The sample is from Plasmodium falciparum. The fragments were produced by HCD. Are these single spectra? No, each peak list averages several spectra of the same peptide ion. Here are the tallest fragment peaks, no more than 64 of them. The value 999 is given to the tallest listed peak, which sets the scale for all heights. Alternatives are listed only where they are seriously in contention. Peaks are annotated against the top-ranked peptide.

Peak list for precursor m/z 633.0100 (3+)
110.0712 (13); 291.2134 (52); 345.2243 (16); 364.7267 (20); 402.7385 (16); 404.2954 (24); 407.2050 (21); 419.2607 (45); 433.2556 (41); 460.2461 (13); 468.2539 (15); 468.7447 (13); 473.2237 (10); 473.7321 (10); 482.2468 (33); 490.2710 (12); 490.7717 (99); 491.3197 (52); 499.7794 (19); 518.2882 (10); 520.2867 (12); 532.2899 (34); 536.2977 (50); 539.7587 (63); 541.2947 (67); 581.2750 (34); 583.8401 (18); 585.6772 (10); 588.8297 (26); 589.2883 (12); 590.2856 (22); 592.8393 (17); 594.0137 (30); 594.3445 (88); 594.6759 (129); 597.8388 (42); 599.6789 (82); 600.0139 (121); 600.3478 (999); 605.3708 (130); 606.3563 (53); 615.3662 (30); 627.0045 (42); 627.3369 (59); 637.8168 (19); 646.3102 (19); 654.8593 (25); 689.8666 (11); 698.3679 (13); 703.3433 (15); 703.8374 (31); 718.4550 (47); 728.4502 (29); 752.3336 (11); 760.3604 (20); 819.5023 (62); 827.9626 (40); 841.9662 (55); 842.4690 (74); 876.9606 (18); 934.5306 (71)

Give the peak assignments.
immonium H	110.0712
y1	291.2134
b4-H3PO4 2+	364.7267
y2	404.2954
b5-H3PO4 2+	433.2556
b5-NH3 2+	473.7321
b5 2+	482.2468
b6-H3PO4 2+	490.7717
y8 2+	536.2977
b6 2+	539.7587
b7-H3PO4 2+	541.2947
b7-H2O 2+	581.2750
b7 2+	590.2856
y9 2+	592.8393
b8-H3PO4 2+	597.8388
p-H3PO4 3+	600.3478
y4	605.3708
b3-H3PO4	615.3662
p-H2O 3+	627.0045
p-NH3 3+	627.3369
b8-H2O 2+	637.8168
b9-H3PO4 2+	654.8593
b10-H3PO4 2+	698.3679
y5	718.4550
b4-H3PO4	728.4502
y6	819.5023
y7	934.5306

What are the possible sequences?
(itraq4)-K(itraq4)ES(ph)IHDTINSLK(itraq4) - secure

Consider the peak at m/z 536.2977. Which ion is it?
For m/z 536.2977, the assignment is y8 2+: the last 8 residues (HDTINSLK), charge 2+.

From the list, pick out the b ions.
b5, b6 and b7.

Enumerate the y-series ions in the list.
y1, y2, y4, y5, y6, y7, y8 and y9.